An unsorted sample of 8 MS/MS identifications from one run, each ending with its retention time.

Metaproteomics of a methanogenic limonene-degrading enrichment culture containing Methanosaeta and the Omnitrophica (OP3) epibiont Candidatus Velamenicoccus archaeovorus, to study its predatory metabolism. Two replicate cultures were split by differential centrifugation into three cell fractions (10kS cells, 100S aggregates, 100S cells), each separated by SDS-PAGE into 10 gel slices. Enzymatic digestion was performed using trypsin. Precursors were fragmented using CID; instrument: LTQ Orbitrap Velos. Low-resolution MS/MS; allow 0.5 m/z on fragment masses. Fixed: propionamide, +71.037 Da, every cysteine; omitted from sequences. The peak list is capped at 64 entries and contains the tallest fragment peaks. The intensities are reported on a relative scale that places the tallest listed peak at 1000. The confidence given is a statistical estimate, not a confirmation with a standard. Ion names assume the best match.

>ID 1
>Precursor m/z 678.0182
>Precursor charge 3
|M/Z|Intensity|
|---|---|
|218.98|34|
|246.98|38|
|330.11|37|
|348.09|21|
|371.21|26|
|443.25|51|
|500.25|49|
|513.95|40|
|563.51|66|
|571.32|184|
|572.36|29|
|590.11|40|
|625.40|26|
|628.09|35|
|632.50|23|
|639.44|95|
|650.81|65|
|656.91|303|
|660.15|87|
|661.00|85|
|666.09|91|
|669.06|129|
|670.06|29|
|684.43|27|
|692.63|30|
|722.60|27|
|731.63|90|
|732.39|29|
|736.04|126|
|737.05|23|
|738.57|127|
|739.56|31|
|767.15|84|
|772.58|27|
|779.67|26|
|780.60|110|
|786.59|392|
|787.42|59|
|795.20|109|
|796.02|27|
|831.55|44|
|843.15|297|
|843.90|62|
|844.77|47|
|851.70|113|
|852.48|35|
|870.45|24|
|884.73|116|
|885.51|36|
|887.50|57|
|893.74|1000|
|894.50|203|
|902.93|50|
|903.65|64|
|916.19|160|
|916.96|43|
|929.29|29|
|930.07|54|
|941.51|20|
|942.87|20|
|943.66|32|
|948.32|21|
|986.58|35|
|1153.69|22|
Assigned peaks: 371.21 y3 +PVR; 500.25 y4 +E; 571.32 y5 +A; 684.43 y6 +I; 870.45 y8 +DA; 513.95 y9++ +R; 563.51 y10++ +V; 628.09 y11++ +E; 692.63 y12++ +E; 736.04 y13++ +S; 786.59 y14++ +T; 843.15 y15++ +I; 893.74 y16++ +T; 246.98 b2 +M[Oxidation]V; 348.09 b3 +T; 639.44 b11++; 731.63 b13++ +AI; 767.15 b14++ +A; 831.55 b15++ +E; 884.73 y16-H2O++; 330.11 b3-H2O; 443.25 b4-H2O; 666.09 b12-H2O++; 572.36 y5 isotope
Potential peptides:
1) M[Oxidation]VTITSEEVRDAIAEPVR | very high, 99%
tR = 51.0 min

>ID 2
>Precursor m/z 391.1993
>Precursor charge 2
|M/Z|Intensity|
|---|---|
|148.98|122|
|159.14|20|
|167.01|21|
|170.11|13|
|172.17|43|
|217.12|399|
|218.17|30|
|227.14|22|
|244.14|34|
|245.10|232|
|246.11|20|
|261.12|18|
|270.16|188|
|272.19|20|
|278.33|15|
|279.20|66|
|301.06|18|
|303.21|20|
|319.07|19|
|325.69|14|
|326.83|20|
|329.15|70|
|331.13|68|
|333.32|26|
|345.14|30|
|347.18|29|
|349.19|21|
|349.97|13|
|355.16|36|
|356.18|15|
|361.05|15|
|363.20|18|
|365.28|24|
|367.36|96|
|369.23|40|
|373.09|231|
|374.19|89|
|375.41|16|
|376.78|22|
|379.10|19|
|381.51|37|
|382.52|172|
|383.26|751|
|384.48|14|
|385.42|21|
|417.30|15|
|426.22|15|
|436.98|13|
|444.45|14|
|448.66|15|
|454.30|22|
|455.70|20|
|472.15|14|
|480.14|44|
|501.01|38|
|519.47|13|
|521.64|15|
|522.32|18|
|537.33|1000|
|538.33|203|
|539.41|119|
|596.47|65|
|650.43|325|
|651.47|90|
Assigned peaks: 365.28 y3 +FAK; 480.14 y4 +D; 537.33 y5 +G; 650.43 y6 +L; 245.10 b2 +ML; 347.18 y3-H2O; 227.14 b2-H2O; 217.12 a2; 382.52 precursor-H2O++; 538.33 y5 isotope; 651.47 y6 isotope
Potential peptides:
1) MLGDFAK | very high, 99%
tR = 34.4 min

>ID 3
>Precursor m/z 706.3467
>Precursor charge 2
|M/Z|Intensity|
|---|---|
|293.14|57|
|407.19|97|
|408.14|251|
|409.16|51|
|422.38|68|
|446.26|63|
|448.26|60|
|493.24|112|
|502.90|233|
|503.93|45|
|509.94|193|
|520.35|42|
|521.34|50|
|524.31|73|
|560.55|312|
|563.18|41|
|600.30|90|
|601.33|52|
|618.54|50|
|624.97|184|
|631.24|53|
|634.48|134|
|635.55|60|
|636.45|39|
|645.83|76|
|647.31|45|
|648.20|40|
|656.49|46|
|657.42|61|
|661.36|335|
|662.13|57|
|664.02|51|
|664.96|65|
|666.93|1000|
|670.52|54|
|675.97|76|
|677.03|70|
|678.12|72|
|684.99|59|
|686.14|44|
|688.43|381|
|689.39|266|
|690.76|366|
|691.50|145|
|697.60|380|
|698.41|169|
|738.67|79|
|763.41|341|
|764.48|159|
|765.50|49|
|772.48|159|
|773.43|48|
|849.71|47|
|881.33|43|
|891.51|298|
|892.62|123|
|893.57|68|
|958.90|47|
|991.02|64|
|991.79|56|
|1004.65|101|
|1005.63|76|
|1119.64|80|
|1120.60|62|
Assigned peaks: 407.19 y3 +TMR; 520.35 y4 +I; 634.48 y5 +N; 763.41 y6 +E; 891.51 y7 +K; 446.26 y7++; 1004.65 y8 +I; 502.90 y8++; 1119.64 y9 +D; 560.55 y9++; 624.97 y10++ +E; 293.14 b2 +YE; 408.14 b3 +D; 521.34 b4 +I; 493.24 a4; 697.60 precursor-H2O++; 409.16 b3 isotope; 635.55 y5 isotope; 764.48 y6 isotope; 892.62 y7 isotope; 1120.60 y9 isotope
Potential peptides:
1) YEDIKENITMR | very high, 99%
tR = 33.3 min

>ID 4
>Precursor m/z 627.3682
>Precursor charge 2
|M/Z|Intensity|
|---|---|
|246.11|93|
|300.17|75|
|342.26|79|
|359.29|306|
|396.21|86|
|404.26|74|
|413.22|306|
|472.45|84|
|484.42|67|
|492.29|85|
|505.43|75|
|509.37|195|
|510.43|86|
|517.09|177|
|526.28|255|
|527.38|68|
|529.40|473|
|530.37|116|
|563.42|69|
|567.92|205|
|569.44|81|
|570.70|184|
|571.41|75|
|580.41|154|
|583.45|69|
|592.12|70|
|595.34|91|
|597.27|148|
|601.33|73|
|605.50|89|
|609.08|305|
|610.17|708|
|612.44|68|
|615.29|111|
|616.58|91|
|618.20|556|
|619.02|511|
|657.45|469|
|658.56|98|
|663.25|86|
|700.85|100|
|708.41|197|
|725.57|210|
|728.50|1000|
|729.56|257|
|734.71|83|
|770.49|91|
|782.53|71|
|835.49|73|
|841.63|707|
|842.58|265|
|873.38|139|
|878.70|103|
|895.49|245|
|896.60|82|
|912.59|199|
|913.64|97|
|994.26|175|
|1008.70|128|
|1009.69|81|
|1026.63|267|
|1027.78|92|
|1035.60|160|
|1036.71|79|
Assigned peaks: 246.11 y2 +AR; 359.29 y3 +L; 472.45 y4 +L; 529.40 y5 +G; 657.45 y6 +Q; 728.50 y7 +A; 841.63 y8 +L; 912.59 y9 +A; 1026.63 y10 +N; 413.22 b4; 526.28 b5 +L; 597.27 b6 +A; 725.57 b7 +Q; 782.53 b8 +G; 895.49 b9 +L; 1008.70 b10 +L; 396.21 b4-NH3; 509.37 b5-NH3; 580.41 b6-NH3; 708.41 b7-NH3; 618.20 precursor-H2O++; 510.43 b5-NH3 isotope; 527.38 b5 isotope; 530.37 y5 isotope; 658.56 y6 isotope; 729.56 y7 isotope; 842.58 y8 isotope; 896.60 b9 isotope; 913.64 y9 isotope; 1009.69 b10 isotope; 1027.78 y10 isotope
Potential peptides:
1) INNALAQGLLAR | very high, 99%
tR = 46.6 min

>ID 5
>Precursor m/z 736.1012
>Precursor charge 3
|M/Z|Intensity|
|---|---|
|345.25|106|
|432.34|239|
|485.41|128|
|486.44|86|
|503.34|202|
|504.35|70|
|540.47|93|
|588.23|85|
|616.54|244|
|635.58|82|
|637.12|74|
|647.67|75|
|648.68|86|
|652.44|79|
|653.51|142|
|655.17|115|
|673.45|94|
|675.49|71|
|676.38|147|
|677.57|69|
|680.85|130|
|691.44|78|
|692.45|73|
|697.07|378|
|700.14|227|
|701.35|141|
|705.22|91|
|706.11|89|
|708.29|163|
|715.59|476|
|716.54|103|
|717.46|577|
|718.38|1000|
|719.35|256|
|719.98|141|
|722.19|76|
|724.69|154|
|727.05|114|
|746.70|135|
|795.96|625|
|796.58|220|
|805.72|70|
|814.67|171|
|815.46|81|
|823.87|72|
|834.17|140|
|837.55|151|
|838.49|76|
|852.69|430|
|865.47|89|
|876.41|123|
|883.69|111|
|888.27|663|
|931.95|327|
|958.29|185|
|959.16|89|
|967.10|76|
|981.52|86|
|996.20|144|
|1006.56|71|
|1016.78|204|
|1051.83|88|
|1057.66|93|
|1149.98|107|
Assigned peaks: 345.25 y3 +AVR; 432.34 y4 +S; 503.34 y5 +A; 616.54 y6 +I; 715.59 y7 +V; 814.67 y8 +V; 1057.66 y10 +NE; 834.17 y16++; 883.69 y17++ +V; 540.47 b6; 653.51 b7 +I; 724.69 b8 +A; 837.55 b9 +L; 697.07 b14++; 746.70 b15++ +V; 795.96 b16++ +V; 852.69 b17++ +I; 888.27 b18++ +A; 931.95 b19++ +S; 967.10 b20++ +A; 1016.78 b21++ +V; 485.41 y5-H2O; 635.58 b7-H2O; 958.29 b20-H2O++; 504.35 y5 isotope; 716.54 y7 isotope; 838.49 b9 isotope
Potential peptides:
1) ALGAQVIALNVVNEVVIASAVR | very high, 99%
tR = 80.1 min

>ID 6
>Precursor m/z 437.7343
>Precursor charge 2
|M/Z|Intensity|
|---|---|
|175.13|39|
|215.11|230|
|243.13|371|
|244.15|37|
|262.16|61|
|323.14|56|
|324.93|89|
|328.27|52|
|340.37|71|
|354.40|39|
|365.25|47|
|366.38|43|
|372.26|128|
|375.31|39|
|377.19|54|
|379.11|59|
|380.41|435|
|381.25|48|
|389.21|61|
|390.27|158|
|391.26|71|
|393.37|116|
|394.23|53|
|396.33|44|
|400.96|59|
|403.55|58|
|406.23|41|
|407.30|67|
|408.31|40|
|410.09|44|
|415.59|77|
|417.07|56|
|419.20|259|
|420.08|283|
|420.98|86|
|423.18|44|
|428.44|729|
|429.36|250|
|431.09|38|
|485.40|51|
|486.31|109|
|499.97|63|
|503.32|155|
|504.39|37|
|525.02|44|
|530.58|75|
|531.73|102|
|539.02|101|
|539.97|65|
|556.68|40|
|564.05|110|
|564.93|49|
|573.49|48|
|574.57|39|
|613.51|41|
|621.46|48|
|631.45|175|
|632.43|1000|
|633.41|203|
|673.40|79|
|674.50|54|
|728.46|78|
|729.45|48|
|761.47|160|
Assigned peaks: 175.13 y1 +R; 262.16 y2 +S; 390.27 y3 +Q; 503.32 y4 +I; 632.43 y5 +E; 761.47 y6 +E; 243.13 b2 +IE; 372.26 b3 +E; 613.51 b5 +IQ; 486.31 y4-NH3; 215.11 a2; 428.44 precursor-H2O++; 504.39 y4 isotope; 633.41 y5 isotope
Potential peptides:
1) IEEIQSR | very high, 98%
tR = 15.7 min

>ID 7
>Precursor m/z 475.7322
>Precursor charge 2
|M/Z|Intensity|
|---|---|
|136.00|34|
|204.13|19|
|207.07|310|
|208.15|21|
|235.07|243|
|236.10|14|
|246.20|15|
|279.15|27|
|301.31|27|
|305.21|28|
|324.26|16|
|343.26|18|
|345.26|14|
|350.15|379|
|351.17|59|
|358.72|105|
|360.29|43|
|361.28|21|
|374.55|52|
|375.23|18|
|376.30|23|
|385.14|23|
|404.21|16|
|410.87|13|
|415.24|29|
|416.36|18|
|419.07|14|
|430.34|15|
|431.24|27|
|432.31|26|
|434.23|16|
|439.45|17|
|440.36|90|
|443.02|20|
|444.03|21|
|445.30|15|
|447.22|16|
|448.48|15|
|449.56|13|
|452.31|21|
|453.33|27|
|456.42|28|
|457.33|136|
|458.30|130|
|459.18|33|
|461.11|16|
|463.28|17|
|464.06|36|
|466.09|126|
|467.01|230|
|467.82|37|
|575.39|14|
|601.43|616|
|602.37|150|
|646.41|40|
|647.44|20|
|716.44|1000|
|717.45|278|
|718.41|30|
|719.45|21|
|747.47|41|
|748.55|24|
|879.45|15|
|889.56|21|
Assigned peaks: 305.21 y3 +TGK; 376.30 y4 +A; 601.43 y6 +PQ; 301.31 y6++; 716.44 y7 +D; 358.72 y7++; 440.36 y8++ +Y; 235.07 b2 +AY; 350.15 b3 +D; 646.41 b6 +PQA; 747.47 b7 +T; 207.07 a2; 467.01 precursor-H2O++; 136.00 Imm-Y; 351.17 b3 isotope; 602.37 y6 isotope; 647.44 b6 isotope; 717.45 y7 isotope; 748.55 b7 isotope
Potential peptides:
1) AYDPQATGK | very high, 99%
tR = 12.3 min

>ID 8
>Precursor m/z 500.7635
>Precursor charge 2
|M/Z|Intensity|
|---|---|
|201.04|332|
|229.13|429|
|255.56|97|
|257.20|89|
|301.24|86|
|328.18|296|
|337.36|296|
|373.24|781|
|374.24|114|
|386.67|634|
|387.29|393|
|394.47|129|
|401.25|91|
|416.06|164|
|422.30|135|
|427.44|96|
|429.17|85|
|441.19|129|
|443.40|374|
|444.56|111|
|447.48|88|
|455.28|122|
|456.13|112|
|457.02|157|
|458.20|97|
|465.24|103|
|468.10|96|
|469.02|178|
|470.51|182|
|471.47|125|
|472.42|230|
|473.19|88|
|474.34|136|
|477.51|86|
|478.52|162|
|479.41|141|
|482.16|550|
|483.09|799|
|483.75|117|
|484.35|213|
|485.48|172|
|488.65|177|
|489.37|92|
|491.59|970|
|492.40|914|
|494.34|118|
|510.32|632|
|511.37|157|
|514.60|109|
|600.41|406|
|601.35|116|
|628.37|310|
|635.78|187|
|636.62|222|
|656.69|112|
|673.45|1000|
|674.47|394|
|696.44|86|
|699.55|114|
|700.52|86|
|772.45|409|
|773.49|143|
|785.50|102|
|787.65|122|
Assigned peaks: 373.24 y3 +PTR; 510.32 y4 +H; 673.45 y5 +Y; 337.36 y5++; 772.45 y6 +V; 386.67 y6++; 443.40 y7++ +L; 229.13 b2 +DL; 328.18 b3 +V; 628.37 b5 +YH; 201.04 a2; 491.59 precursor-H2O++; 374.24 y3 isotope; 511.37 y4 isotope; 674.47 y5 isotope; 773.49 y6 isotope
Potential peptides:
1) DLVYHPTR | very high, 99%
tR = 23.2 min